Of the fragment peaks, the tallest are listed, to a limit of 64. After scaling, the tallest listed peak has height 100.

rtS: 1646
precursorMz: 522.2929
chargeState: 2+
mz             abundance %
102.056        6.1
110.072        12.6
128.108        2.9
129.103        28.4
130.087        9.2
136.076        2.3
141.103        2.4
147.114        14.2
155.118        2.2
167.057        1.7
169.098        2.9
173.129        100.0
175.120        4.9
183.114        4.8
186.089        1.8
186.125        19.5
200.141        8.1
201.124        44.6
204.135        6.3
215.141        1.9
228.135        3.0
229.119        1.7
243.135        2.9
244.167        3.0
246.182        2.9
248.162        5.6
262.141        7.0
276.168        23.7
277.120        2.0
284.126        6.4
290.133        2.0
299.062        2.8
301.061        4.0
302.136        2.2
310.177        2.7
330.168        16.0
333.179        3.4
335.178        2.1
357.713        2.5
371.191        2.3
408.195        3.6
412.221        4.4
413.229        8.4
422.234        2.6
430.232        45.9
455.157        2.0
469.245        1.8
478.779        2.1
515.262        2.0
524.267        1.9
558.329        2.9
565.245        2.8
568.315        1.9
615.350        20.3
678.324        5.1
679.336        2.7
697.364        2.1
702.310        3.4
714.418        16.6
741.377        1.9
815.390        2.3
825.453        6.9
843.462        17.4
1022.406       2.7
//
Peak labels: 147.114 = y_1 +K, 262.141 = y_2 +D, 333.179 = y_3 +A, 430.232 = y_4 +P, 558.329 = y_5 +K, 615.350 = y_6 +G, 714.418 = y_7 +V, 357.713 = y_7++, 843.462 = y_8 +E, 422.234 = y_8++, 478.779 = y_9++ +L, 201.124 = b_2 +SL, 330.168 = b_3 +E, 129.103 = y_1-H2O, 130.087 = y_1-NH3, 412.221 = y_4-H2O, 825.453 = y_8-H2O, 413.229 = y_8-H2O++, 183.114 = b_2-H2O, 173.129 = a_2, 141.103 = PA-CO internal, 169.098 = PA internal, 186.125 = GK internal, 215.141 = LE-CO internal, 229.119 = EV internal, 243.135 = LE internal, 284.126 = PAD internal, 102.056 = E immonium
Best match: SLEVGKPADK, confident
PTMs: none
Molecular formula: C45H78N12O16
Calculated monoisotopic mass: 1042.5659 Da
Intensity explained: 74%
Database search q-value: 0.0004
Precursor neutral mass: 1042.571 Da
Stretches of unproven order: none

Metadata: The biological material was derived from Candida albicans. Recorded for this sample: material: isolated mitochondria; extract: FASP trypsin digest. The enzyme used for digestion was trypsin. Which instrument and fragmentation? LTQ Orbitrap Elite and HCD.